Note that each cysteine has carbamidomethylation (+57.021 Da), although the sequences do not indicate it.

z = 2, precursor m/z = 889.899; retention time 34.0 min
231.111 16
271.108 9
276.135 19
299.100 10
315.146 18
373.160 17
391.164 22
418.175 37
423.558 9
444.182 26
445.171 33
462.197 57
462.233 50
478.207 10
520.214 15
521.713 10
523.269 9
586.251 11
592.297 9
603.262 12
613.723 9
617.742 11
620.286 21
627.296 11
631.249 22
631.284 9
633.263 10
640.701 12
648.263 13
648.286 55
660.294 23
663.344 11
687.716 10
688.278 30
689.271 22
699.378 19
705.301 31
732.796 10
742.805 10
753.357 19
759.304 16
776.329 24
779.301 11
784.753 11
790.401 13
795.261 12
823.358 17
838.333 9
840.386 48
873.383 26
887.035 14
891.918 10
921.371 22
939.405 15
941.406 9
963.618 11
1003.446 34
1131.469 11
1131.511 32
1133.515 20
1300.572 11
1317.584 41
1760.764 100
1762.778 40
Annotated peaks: 462.233 = y5, 753.357 = y7, 840.386 = y8, 1003.446 = y9, 1131.511 = y11, 1317.584 = y12, 276.135 = b2, 391.164 = b3, 462.197 = b4, 648.286 = b5, 705.301 = b6, 776.329 = b7, 939.405 = b8, 823.358 = y8-NH3, 1300.572 = y12-NH3, 444.182 = b4-H2O, 445.171 = b4-NH3, 631.249 = b5-NH3, 688.278 = b6-NH3, 759.304 = b7-NH3, 620.286 = a5, 315.146 = internal AWG, 478.207 = internal WGAY
Putative peptide: QFDAWGAYSYQSGNGK
Estimated confidence: 99%
Molecular formula: C80H107N21O26
Calculated monoisotopic mass: 1777.7696 Da
Matched intensity: 49%
Backbone bonds with an ion: 9 of 15
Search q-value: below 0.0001
Organism: Brucella abortus
Observed mass: 1777.783 Da
Order taken from the database: Q1-F2, Y10-Q11, S12-K16

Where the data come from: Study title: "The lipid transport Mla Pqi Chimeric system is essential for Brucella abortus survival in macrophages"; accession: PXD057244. Derived from Brucella abortus. Proteins were subjected to digestion with trypsin. Spectra from timsTOF Pro.